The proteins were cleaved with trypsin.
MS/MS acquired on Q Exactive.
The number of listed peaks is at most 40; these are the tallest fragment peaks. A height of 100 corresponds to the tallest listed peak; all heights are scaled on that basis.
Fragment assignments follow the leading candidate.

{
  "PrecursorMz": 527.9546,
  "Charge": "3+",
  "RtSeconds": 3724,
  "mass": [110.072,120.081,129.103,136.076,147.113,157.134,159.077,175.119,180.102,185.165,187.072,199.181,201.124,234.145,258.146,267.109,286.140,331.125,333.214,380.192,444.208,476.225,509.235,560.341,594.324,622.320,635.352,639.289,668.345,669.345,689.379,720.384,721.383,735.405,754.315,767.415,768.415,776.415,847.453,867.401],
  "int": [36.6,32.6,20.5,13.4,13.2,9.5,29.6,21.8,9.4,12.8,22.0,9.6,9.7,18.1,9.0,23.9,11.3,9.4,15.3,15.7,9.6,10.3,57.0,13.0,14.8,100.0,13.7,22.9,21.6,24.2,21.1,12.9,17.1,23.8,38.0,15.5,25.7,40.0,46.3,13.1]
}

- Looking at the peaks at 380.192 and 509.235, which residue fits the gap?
  The peaks are 129.043 apart, matching glutamate (E) with residue mass 129.043.

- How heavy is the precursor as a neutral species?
  The expression (m/z − 1.00728) × 3 evaluates to 1580.842 Da.

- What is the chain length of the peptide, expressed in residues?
  Length: 14 residues.

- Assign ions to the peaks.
  m/z 147.113: y1
m/z 234.145: y2
m/z 333.214: y3
m/z 560.341: y5
m/z 689.379: y6
m/z 776.415: y7
m/z 847.453: y8
m/z 267.109: b2
m/z 380.192: b3
m/z 509.235: b4
m/z 622.320: b5
m/z 735.405: b6
m/z 129.103: y1-18
m/z 594.324: a5
m/z 159.077: internal AS
m/z 331.125: internal SEN
m/z 444.208: internal SENI
m/z 110.072: immonium H

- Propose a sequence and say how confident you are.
  * HEIELIASENIVSK 99%

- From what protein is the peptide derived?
  Serine hydroxymethyltransferase (glyA_2, A0A9W6GTI2, Methylocystis echinoides), residues 31 to 44; it is shared, with other genes numbering 1.

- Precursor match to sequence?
  m/z calculated: 527.9543. Resulting error: +0.6 ppm.

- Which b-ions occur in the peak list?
  b2, b3, b4, b5 and b6.